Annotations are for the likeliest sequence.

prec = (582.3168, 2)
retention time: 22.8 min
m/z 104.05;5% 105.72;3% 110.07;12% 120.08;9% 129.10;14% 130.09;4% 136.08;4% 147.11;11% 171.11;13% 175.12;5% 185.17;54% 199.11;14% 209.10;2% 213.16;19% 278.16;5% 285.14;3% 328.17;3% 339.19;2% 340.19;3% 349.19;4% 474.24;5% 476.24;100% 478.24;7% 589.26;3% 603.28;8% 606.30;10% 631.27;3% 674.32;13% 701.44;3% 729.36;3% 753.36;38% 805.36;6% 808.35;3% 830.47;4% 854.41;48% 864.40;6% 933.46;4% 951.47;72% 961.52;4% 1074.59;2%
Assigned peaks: 104.05 (Imm-M), 120.08 (Imm-F), 129.10 (y1-H2O), 130.09 (y1-NH3), 147.11 (y1), 171.11 (int PT-CO), 185.17 (a2), 199.11 (int PT), 213.16 (b2), 278.16 (y2), 349.19 (y3), 474.24 (int PTFQ), 476.24 (y8 2+), 478.24 (y4), 589.26 (y5-NH3), 603.28 (int PTFQE), 606.30 (y5), 674.32 (int PTFQEA), 753.36 (y6), 854.41 (y7), 933.46 (y8-H2O), 951.47 (y8)
Top hit: IVPTFQEAMK - 99%
PTMs: none
Explained intensity: 86%
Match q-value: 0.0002
Source protein: Lactate utilization protein B (DEACI_1100, A0A8S0XVQ3)
Protein positions: 244-253
Taxon: Acididesulfobacillus acetoxydans

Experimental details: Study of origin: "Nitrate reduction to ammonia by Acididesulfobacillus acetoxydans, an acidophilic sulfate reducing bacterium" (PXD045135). The sample was sourced from Acididesulfobacillus acetoxydans. Recorded for this sample: strain: DSM 29876; material: cells; medium: anoxic basal medium with glycerol and yeast extract; time: mid-exponential phase; treatment: nitrate as electron acceptor (20 mM nitrate). The proteins underwent trypsin digestion. Run on Orbitrap Exploris 480, fragmented with HCD.